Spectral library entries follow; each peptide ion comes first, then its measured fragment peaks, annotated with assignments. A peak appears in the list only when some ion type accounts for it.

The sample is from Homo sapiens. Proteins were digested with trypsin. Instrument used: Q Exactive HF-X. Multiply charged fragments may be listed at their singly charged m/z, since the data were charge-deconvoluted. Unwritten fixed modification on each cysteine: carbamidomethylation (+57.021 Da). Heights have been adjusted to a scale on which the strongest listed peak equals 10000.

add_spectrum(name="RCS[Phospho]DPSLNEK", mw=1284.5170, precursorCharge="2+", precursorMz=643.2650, moz=[258.145,276.156,317.140,373.171,386.161,390.199,501.188,503.281,599.166,669.350,670.342,685.270,687.370,765.238,783.249,798.355,802.386,868.337,878.321,896.332,912.399,1010.375,1041.445,1139.436,1285.527], height=[1778,1428,1189,1038,1397,1817,6551,608,3941,454,650,1193,6513,1235,1013,1542,498,863,1057,979,1030,1268,1966,556,10000], assignment=["y2-18","y2","b2","y3-17","b3-98","y3","b4-98","y4","b4","y6-18","y6-17","b6-98","y6","b6-18","b6","b7-98","y7","a7","b7-18","b7","b8-98","b8","b9-98","b9","precursor"])
Assignment confidence: confident